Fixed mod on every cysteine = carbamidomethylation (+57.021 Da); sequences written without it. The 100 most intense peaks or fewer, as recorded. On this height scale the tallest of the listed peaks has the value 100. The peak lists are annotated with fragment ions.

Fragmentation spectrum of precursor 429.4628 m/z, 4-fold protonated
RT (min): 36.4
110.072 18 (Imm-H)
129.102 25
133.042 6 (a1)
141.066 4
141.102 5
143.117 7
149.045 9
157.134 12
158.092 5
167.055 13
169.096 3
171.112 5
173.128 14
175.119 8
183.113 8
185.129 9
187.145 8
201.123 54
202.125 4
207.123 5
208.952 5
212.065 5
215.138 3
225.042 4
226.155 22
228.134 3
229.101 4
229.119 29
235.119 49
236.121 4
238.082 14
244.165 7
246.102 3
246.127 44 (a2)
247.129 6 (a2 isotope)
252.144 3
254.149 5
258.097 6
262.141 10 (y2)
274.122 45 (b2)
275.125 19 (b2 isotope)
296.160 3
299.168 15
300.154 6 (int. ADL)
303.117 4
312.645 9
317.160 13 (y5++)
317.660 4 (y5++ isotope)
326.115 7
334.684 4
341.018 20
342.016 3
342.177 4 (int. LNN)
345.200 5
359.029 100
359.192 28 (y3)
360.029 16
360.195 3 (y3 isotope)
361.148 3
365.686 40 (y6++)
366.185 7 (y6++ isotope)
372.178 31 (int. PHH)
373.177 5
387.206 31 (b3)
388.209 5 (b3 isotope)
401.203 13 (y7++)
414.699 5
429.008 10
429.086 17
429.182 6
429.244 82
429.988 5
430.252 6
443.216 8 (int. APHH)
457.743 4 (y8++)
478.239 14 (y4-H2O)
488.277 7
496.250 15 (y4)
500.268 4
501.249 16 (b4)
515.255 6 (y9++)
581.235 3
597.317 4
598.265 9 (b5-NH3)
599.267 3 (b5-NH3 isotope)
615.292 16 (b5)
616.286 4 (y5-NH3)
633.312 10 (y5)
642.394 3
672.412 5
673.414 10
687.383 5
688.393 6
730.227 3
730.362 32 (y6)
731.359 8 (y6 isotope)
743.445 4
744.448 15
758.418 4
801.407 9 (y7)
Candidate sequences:
1. CLLNNADLAPHHPKD (99%)
Mass error: -2.1 ppm
Bonds covered: 12 of 14
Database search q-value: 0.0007
Precursor neutral mass: 1713.822 Da

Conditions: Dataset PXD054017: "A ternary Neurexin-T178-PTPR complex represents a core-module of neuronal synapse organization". Species in the dataset: Mus musculus and Rattus norvegicus. Conditions of this sample: genotype: T178B knockdown (shRNA); treatment: affinity purification with anti-PTPRS; method: Q Exactive HF-X, HCD top25. Enzyme: trypsin.